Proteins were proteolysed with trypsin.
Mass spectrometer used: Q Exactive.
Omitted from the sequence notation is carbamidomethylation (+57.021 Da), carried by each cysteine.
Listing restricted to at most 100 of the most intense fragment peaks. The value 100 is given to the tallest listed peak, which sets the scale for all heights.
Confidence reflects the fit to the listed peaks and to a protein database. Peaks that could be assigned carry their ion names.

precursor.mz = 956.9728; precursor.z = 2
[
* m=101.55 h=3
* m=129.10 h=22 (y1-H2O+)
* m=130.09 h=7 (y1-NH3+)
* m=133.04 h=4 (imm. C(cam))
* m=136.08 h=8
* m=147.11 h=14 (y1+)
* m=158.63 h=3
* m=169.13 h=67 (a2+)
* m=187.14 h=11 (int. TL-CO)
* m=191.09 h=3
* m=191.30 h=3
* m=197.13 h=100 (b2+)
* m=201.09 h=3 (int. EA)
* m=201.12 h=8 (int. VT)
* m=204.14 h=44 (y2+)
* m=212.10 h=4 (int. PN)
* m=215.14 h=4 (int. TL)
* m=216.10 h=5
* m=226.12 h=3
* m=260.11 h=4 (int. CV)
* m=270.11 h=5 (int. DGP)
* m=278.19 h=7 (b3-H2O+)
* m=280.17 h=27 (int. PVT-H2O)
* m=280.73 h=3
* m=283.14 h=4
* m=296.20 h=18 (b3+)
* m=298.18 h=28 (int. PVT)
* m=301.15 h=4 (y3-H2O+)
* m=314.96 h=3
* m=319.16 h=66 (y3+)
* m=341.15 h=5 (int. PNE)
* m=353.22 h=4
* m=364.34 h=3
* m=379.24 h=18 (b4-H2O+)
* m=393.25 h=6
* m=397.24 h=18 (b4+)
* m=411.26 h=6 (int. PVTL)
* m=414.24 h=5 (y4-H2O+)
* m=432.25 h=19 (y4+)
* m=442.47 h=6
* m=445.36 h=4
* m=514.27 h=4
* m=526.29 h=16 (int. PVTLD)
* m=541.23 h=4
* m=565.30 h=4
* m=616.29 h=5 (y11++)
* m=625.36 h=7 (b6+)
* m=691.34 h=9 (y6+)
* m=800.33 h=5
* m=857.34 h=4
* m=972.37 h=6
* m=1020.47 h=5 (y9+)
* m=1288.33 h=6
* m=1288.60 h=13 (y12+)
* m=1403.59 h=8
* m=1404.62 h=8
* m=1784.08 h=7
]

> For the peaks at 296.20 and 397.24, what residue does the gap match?
Here the gap is 101.04, a match for threonine (T) with its residue mass of 101.05.

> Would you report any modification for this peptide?
The answer is yes: deamidation on N16.

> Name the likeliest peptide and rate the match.
VPVTLDGPNEAECVIN[Deamidated]GK
Chance of being right: 0.99
Alternatives: none close